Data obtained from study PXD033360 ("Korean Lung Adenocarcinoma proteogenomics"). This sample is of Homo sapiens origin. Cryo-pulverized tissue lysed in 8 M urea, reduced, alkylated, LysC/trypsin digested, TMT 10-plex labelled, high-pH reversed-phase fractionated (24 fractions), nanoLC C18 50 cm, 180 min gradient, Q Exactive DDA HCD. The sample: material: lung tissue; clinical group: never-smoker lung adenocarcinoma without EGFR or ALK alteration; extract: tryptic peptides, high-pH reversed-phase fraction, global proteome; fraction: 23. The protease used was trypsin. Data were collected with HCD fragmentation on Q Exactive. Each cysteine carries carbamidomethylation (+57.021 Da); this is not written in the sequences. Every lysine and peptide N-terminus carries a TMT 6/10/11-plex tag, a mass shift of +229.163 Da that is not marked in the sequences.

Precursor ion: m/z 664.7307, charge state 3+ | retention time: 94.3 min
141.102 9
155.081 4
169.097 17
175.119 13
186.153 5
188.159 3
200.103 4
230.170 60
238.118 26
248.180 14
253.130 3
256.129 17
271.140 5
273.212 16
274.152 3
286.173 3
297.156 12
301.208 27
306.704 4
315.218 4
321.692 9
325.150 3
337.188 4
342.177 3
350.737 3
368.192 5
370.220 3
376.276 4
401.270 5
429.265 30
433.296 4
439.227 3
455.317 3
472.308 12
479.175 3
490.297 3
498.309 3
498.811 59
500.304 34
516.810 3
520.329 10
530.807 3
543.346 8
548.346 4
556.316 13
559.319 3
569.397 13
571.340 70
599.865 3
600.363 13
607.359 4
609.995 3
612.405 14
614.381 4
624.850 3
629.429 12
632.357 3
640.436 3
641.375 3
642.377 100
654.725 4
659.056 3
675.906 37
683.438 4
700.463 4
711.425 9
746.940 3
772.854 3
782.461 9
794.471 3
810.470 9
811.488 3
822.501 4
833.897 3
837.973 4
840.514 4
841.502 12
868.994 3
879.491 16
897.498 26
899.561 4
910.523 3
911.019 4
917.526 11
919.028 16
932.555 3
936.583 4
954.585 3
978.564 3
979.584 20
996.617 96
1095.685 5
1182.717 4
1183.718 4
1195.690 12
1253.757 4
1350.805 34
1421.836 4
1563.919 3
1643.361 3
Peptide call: AQAAAPASVPAQAPKR
Match probability: 99%
PTMs: only the fixed ones
Mass error: +1.0 ppm
Explained intensity: 79%
Bond coverage: 13 of 15
Protein match: Large ribosomal subunit protein eL29 (RPL29, P47914)
Taxon: Homo sapiens
Observed mass: 1991.170 Da
Residues the ladder does not order: A11-Q12, P14-K15
Annotated peaks:
141.102	AP-CO internal
169.097	AP internal
175.119	y1
200.103	QA internal
230.170	cleaved tag
238.118	PAS-H2O internal
256.129	PAS internal
271.140	QAA internal
273.212	a1
297.156	PAQ internal
301.208	b1
306.704	y3-NH3++
315.218	y3++
342.177	QAAA internal
350.737	y4++
368.192	PAQA internal
401.270	a2
429.265	b2
455.317	PK internal
472.308	a3
490.297	y7-NH3++
498.811	y7++
500.304	b3
543.346	a4
548.346	y8++
571.340	b4
612.405	y3-NH3
614.381	a5
629.429	y3
642.377	b5
659.056	precursor-NH3+++
675.906	y11++
683.438	y4-NH3
700.463	y4
711.425	y12++
746.940	y13++
782.461	y14++
810.470	b7
822.501	PAQAPK internal
837.973	y15-NH3++
879.491	b8-H2O
897.498	b8
899.561	y6
978.564	b9-H2O
979.584	y7-NH3
996.617	y7
1095.685	y8
1182.717	y9
1183.718	y9 isotope
1253.757	y10
1350.805	y11
1421.836	y12
1563.919	y14